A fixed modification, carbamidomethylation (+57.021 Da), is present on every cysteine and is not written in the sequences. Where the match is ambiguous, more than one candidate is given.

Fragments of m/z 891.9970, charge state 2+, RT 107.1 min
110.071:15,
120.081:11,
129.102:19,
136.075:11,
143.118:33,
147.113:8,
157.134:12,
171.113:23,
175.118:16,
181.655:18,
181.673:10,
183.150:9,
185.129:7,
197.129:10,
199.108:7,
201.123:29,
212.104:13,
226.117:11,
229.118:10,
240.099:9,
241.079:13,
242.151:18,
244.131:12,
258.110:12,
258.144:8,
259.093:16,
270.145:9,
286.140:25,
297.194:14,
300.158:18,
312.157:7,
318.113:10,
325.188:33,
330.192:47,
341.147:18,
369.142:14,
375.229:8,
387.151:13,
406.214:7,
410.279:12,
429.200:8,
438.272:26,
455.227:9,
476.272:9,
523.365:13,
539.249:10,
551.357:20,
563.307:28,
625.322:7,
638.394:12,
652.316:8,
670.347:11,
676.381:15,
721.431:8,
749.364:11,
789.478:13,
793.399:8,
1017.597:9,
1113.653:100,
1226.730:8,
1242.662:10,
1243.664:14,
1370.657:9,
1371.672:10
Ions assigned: y1-18 at 129.102; a2 at 143.118; y1 at 147.113; b2 at 171.113; int. PGG at 212.104; y2-18 at 258.144; b3 at 300.158; int. LPGG at 325.188; int. EEQ-18 at 369.142; y3 at 375.229; int. EEQ at 387.151; b4 at 429.200; int. PGGIL at 438.272; y4 at 476.272; b5-18 at 539.249; int. PGGILL at 551.357; y5 at 563.307; b6 at 670.347; y6 at 676.381; y7 at 789.478; y11 at 1113.653; y12 at 1226.730
Assignment: GLEEQLPGGILLSTVEK
Confidence: 99%
Other possibilities: none in contention
Modified residues: none; Share of listed intensity explained: 45%; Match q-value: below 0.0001; Source protein: NADH-quinone oxidoreductase subunit B (nuoB, P9WJH1); Organism: Mycobacterium tuberculosis; Measured neutral mass: 1781.979 Da

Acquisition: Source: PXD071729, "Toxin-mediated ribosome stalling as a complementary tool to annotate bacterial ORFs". Material from Mycobacterium tuberculosis H37Rv was analysed. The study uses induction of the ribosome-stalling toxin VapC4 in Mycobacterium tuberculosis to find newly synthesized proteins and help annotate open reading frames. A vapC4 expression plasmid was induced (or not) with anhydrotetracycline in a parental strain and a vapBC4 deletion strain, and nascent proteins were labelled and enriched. Enzyme: trypsin. Instrument: Orbitrap Eclipse.